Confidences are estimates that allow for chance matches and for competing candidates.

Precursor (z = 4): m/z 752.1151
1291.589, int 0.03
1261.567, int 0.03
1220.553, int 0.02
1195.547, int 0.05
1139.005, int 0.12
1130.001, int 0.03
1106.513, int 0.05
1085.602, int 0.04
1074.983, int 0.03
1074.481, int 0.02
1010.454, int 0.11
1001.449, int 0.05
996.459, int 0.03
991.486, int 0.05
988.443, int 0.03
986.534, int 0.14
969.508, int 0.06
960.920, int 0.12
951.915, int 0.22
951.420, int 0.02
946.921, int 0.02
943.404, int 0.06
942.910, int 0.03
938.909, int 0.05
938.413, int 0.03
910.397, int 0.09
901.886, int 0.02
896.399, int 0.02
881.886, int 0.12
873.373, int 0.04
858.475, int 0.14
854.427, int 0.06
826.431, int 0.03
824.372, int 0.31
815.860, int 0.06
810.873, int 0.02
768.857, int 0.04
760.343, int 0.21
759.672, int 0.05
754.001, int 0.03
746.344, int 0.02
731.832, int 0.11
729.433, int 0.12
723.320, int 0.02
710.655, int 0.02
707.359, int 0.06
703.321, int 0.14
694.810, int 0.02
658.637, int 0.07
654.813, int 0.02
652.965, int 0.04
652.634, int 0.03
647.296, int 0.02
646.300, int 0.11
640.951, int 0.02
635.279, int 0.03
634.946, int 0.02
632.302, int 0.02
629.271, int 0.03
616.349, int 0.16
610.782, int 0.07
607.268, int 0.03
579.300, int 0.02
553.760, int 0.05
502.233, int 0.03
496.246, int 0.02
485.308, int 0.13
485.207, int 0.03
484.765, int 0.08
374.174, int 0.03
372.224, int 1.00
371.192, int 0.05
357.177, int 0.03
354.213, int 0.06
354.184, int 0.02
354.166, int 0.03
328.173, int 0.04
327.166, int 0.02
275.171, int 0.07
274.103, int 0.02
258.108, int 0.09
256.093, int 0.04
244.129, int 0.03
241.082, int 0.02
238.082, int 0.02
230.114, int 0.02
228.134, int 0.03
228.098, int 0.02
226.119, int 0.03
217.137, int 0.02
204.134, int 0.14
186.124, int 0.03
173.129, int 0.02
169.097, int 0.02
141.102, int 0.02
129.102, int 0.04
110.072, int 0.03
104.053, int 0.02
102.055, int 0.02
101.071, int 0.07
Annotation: 204.134 = y2, 275.171 = y3, 372.224 = y4, 485.308 = y5, 616.349 = y6, 729.433 = y7, 858.475 = y8, 986.534 = y9, 1085.602 = y10, 328.173 = b4, 579.300 = b7, 707.359 = b8, 354.184 = b8^2, 854.427 = b9, 991.486 = b10, 496.246 = b10^2, 1106.513 = b11, 553.760 = b11^2, 1220.553 = b12, 610.782 = b12^2, 1291.589 = b13, 646.300 = b13^2, 703.321 = b14^2, 731.832 = b15^2, 760.343 = b16^2, 824.372 = b17^2, 881.886 = b18^2, 910.397 = b19^2, 607.268 = b19^3, 960.920 = b20^2, 640.951 = b20^3, 1010.454 = b21^2, 1074.481 = b22^2, 1139.005 = b23^2, 759.672 = b23^3, 1195.547 = b24^2, 129.102 = y1-18, 186.124 = y2-18, 354.213 = y4-18, 969.508 = y9-17, 484.765 = y9-18^2, 694.810 = b14-17^2, 723.320 = b15-17^2, 815.860 = b17-17^2, 873.373 = b18-17^2, 901.886 = b19-17^2, 951.915 = b20-18^2, 1001.449 = b21-18^2, 1130.001 = b23-18^2, 826.431 = a9, 141.102 = internal PA-28, 169.097 = internal PA, 226.119 = internal PAG, 228.134 = internal VQ, 230.114 = internal QE-28, 256.093 = internal N(+0.98)GT-18, 258.108 = internal QE, 274.103 = internal N(+0.98)GT, 357.177 = internal VQE, 371.192 = internal QEI, 374.174 = internal EIM, 502.233 = internal QEIM, 101.071 = immonium Q, 102.055 = immonium E, 104.053 = immonium M, 110.072 = immonium H, 1074.983 = b22^2 iso1
Possible sequences:
- GRGGPPGQFHDNANGGQN(+0.98)GTVQEIMIPAGK: near certain
Mods: deamidation on N18 | Chemical formula: C126H197N41O43S | Calculated monoisotopic mass: 3004.4210 Da | Bonds covered: 23 of 29 | Protein's organism: Homo sapiens | Measured neutral mass: 3004.431 Da | Residues the ladder does not order: G1-G4, P5-G7, G29-K30

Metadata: Sample: Homo sapiens. Protein digestion was performed with trypsin. Fragmented using HCD.